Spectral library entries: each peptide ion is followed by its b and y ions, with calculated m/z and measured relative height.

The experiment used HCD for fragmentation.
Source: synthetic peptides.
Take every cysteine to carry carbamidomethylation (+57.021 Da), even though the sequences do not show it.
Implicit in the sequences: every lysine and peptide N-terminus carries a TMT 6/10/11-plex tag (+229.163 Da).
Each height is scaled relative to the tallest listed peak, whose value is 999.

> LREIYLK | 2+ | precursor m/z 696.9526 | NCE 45
343.254(659) [b1] 376.276(999) [y1] 489.360(452) [y2] 499.355(434) [b2] 628.398(339) [b3] 652.423(396) [y3] 741.482(94) [b4] 765.507(189) [y4] 894.550(151) [y5] 904.545(245) [b5]
1017.629(151) [b6]

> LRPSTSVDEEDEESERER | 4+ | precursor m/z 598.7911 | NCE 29
175.119(250) [y1] 230.635(250) [y3 2+] 250.181(125) [b2 2+] 338.672(250) [y5 2+] 403.194(250) [y6 2+] 467.715(874) [y7 2+] 525.228(125) [y8 2+] 543.311(500) [b8 2+] 607.833(250) [b9 2+] 654.271(250) [y10 2+]
672.354(250) [b10 2+] 711.784(250) [y11 2+] 729.867(999) [b11 2+] 740.015(250) [b17 3+] 794.389(250) [b12 2+] 804.835(125) [y13 2+] 858.910(125) [b13 2+]

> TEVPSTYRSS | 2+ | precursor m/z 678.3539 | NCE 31
193.082(110) [y2] 331.218(280) [b1] 460.260(619) [b2] 512.246(90) [y4] 559.329(889) [b3] 582.317(839) [b8 2+] 625.833(240) [b9 2+] 743.414(150) [b5] 797.379(999) [y7] 844.461(340) [b6]
896.447(559) [y8] 1007.525(150) [b7] 1025.490(290) [y9]

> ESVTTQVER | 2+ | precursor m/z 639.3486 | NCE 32
175.119(999) [y1] 304.162(50) [y2] 359.213(420) [b1] 403.230(50) [y3] 446.245(180) [b2] 531.289(50) [y4] 545.313(280) [b3] 632.336(80) [y5] 646.361(310) [b4] 733.384(160) [y6]
747.409(180) [b5] 832.452(100) [y7] 875.467(390) [b6] 919.484(340) [y8] 974.536(200) [b7] 1103.578(380) [b8]

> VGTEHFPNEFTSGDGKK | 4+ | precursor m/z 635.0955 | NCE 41
329.239(80) [b1] 376.276(110) [y1] 377.208(350) [b5 2+] 386.260(60) [b2] 395.781(360) [y3 2+] 450.742(30) [b6 2+] 453.295(20) [y4 2+] 481.805(80) [y5 2+] 487.308(180) [b3] 525.321(150) [y6 2+]
556.290(10) [b8 2+] 575.845(210) [y7 2+] 616.350(999) [b4] 620.812(10) [b9 2+] 649.379(140) [y8 2+] 713.901(80) [y9 2+] 753.409(250) [b5] 770.922(80) [y10 2+] 790.555(70) [y3] 819.449(70) [y11 2+]
900.478(40) [b6] 962.604(30) [y5] 1049.635(40) [y6] 1150.683(30) [y7] 1297.752(10) [y8]

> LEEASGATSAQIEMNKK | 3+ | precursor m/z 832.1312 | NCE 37
343.254(461) [b1] 376.276(999) [y1] 424.292(77) [y3 2+] 472.297(461) [b2] 489.812(307) [y4 2+] 554.333(154) [y5 2+] 601.339(538) [b3] 610.875(77) [y6 2+] 672.377(384) [b4] 674.905(77) [y7 2+]
710.423(77) [y8 2+] 753.939(77) [y9 2+] 759.409(307) [b5] 804.463(307) [y10 2+] 816.430(461) [b6] 847.577(230) [y3] 868.492(77) [y12 2+] 887.467(461) [b7] 912.008(154) [y13 2+] 947.527(154) [y14 2+]
978.617(307) [y4] 988.515(230) [b8] 1012.048(77) [y15 2+] 1060.059(77) [b16 2+] 1075.547(154) [b9] 1076.570(154) [y16 2+] 1107.660(461) [y5] 1146.584(230) [b10] 1220.744(230) [y6] 1274.643(230) [b11]
1348.802(77) [y7]

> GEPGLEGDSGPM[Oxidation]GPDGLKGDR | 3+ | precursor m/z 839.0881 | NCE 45
175.119(619) [y1] 287.192(410) [b1] 290.146(40) [y2] 347.167(110) [y3] 416.234(999) [b2] 437.769(569) [y6 2+] 495.283(20) [y7 2+] 513.287(100) [b3] 543.809(40) [y8 2+] 570.308(589) [b4]
572.320(90) [y9 2+] 683.393(340) [b5] 704.425(50) [y4] 812.435(190) [b6] 869.457(80) [b7] 874.531(450) [y6] 984.484(290) [b8] 1071.516(90) [b9] 1086.610(70) [y8] 1128.537(140) [b10]
1143.632(100) [y9] 1225.590(20) [b11]

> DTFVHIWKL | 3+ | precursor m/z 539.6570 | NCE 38
345.197(40) [b1] 415.224(569) [b5 2+] 446.245(110) [b2] 463.295(50) [y5 2+] 471.766(60) [b6 2+] 489.360(350) [y2] 564.806(10) [b7 2+] 593.313(490) [b3] 675.439(759) [y3] 692.382(999) [b4]
788.523(230) [y4] 829.441(90) [b5] 925.582(30) [y5]

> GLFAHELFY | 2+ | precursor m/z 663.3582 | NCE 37
182.081(20) [y1] 287.192(10) [b1] 329.150(40) [y2] 378.224(669) [b5 2+] 400.276(50) [b2] 442.745(889) [b6 2+] 499.287(130) [b7 2+] 547.344(210) [b3] 572.821(10) [b8 2+] 618.381(999) [b4]
755.440(80) [b5] 884.483(50) [b6]

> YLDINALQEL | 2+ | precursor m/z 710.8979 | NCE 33
132.102(150) [y1] 261.145(50) [y2] 389.203(80) [y3] 393.234(60) [b1] 502.287(10) [y4] 506.318(70) [b2] 621.345(490) [b3] 734.429(340) [b4] 848.472(559) [b5] 919.509(999) [b6]
1032.593(460) [b7] 1160.651(120) [b8]